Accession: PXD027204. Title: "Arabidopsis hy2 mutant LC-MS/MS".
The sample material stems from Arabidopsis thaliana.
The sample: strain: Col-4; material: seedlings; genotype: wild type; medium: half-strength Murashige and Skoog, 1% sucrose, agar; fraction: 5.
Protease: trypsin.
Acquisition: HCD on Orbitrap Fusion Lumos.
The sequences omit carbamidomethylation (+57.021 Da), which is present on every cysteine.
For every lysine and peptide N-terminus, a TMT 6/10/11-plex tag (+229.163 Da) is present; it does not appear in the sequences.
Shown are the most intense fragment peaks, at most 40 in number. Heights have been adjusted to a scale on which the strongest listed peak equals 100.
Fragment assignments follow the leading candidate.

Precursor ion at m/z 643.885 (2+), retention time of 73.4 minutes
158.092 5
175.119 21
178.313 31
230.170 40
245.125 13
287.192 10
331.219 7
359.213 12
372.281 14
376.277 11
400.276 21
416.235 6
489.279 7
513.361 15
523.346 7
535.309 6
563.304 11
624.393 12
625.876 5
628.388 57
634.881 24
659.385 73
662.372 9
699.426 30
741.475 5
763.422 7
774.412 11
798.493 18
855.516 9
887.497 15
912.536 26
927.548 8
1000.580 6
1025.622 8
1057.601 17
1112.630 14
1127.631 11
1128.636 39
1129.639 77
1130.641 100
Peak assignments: y(1) +R = 175.119; y(5) = 489.279; y(7) +AV = 659.385; y(8) +D = 774.412; y(9) +I = 887.497; y(10) +L = 1000.580; b(1) +G = 287.192; b(2) +L = 400.276; b(3) +I = 513.361; b(4) +D = 628.388; b(5) +A = 699.426; b(6) +V = 798.493; b(7) +G = 855.516; b(8) +G = 912.536; b(9) +L = 1025.622; y(1)-NH3 = 158.092; y(2)-NH3 = 245.125; a(2) = 372.281; precursor-H2O^2+ = 634.881; whole tag = 230.170
Proposed peptide: GLIDAVGGLSR
Probability: 0.99
PTMs: only the fixed ones; Formula: C53[13C]4H100N15[15N]O17; Calculated mass: 1285.7557 Da; Intensity explained: 52%; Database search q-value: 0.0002; Protein: Serine protease SPPA, chloroplastic (SPPA, Q9C9C0); Location: 574-584; Protein's organism: Arabidopsis thaliana; Precursor neutral mass: 1285.755 Da; Stretches of unproven order: none
Further peaks fit a co-eluting peptide: EGFVTFK [z=2] - y(1) = 376.277; b(2) = 416.235; y(2) = 523.346; b(3) = 563.304; y(3) = 624.393; b(4) = 662.372; b(5) = 763.422; y(6) = 927.548